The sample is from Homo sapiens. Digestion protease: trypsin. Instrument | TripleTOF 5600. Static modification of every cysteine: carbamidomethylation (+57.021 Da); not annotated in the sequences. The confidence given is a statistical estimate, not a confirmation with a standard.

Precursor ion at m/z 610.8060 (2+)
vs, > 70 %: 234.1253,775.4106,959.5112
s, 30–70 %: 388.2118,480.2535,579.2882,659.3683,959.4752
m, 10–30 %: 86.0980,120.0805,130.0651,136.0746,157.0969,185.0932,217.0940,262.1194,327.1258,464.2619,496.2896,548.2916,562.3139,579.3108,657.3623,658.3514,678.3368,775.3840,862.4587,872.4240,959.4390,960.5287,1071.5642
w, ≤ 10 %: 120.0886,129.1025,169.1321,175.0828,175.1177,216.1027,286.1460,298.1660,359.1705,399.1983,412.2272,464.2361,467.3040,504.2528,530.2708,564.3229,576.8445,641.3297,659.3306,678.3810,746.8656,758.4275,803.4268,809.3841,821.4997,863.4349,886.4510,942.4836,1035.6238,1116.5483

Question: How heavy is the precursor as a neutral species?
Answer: The value is 1219.597 Da, the product of (m/z − 1.00728) and 2.

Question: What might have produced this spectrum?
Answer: NFPSPVDAAFR
Confidence in the match: 99%

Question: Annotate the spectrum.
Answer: immonium F 120.08 | PS-CO internal 157.10 | y(1)+ 175.12 | PS internal 185.09 | a(2)+ 234.13 | b(2)+ 262.12 | b(3)+ 359.17 | y(7)++ 388.21 | y(4)+ 464.26 | y(9)++ 480.25 | y(5)+ 579.29 | y(7)+ 775.41 | y(8)+ 862.46 | y(9)-NH3+ 942.48 | y(9)+ 959.51

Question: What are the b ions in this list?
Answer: b2 and b3.